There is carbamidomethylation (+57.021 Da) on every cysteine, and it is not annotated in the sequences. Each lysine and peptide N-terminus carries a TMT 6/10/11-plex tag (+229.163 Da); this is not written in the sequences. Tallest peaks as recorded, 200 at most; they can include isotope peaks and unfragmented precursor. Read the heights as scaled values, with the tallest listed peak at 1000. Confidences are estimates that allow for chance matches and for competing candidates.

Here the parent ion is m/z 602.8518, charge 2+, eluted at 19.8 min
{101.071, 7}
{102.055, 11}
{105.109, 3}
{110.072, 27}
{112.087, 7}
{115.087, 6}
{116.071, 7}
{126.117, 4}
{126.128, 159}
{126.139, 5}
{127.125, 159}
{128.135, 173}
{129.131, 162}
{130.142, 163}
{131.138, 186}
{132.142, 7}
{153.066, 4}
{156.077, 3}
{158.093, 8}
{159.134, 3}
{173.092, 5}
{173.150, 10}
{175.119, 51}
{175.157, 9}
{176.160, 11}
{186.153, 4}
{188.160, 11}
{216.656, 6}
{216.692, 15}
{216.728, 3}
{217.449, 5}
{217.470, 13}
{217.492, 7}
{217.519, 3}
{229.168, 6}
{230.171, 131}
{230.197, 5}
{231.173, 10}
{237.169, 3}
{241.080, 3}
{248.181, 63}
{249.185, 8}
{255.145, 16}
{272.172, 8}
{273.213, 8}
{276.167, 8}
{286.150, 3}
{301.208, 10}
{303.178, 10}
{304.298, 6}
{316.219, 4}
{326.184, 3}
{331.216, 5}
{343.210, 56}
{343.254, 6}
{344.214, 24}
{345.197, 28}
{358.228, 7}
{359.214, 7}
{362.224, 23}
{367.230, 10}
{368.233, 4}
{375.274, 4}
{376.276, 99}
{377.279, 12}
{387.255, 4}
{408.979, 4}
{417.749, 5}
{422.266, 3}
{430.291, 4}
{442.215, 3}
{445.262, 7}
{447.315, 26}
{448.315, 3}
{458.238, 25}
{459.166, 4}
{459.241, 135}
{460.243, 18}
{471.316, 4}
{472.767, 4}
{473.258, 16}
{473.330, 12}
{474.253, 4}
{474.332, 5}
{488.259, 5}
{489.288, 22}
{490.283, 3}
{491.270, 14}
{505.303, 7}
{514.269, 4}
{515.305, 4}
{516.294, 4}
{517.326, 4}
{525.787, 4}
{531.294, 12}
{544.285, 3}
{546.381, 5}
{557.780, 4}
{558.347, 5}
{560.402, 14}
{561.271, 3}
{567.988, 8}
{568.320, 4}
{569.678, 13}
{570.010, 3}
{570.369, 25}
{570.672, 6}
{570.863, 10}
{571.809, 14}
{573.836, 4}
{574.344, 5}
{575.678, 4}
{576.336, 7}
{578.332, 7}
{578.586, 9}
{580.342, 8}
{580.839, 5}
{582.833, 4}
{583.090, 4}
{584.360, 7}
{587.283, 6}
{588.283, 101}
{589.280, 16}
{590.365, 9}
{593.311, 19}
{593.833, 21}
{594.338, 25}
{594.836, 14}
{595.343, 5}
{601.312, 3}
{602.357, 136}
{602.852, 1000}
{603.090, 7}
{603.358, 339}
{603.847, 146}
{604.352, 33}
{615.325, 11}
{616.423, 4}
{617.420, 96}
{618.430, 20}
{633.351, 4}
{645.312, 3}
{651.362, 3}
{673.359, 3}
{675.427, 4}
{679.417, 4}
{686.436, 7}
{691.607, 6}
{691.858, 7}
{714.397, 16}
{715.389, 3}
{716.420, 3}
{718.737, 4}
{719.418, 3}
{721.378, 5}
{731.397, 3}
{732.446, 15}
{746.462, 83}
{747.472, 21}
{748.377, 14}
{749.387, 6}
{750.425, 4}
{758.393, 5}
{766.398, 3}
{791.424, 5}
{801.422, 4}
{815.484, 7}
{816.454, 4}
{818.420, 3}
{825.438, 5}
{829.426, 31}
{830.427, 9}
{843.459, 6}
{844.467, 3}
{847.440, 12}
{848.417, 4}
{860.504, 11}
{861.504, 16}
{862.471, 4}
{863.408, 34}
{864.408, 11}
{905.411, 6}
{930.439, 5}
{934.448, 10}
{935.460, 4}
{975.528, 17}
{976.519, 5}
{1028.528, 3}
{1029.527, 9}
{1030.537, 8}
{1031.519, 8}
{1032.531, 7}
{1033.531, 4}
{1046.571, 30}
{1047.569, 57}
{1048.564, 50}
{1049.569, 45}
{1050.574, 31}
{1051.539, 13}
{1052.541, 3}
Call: DQN[Deamidated]GLAK, 0.99
Backbone bonds with an ion: 6 of 6 | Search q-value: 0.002 | Protein: Heterogeneous nuclear ribonucleoprotein A0 (Hnrnpa0, A0ABK0LU98) | Protein positions: 210-216
What each peak is:
101.071,imm. Q
126.117,tag reporter
126.128,tag reporter
127.125,tag reporter
128.135,tag reporter
129.131,tag reporter
130.142,tag reporter
131.138,tag reporter
132.142,tag reporter 13C
230.171,cleaved tag
231.173,cleaved tag 13C
345.197,b1
376.276,y1
377.279,y1 13C
430.291,y2-NH3
445.262,a2
447.315,y2
448.315,y2 13C
473.258,b2
560.402,y3
588.283,b3
594.338,precursor-NH3^2
594.836,precursor-NH3^2 13C
595.343,precursor-NH3^2 13C2
602.852,precursor^2
603.358,precursor^2 13C
617.420,y4
645.312,b4
732.446,y5
758.393,b5
829.426,b6
830.427,b6 13C
860.504,y6

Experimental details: The specimen is from Rattus norvegicus. Conditions of this sample: material: adenohypophysis; multiplexed conditions: negative control and GnRH (gonadorelin) treated. The digesting enzyme was trypsin. The instrument was Q Exactive HF, and the fragmentation method was HCD.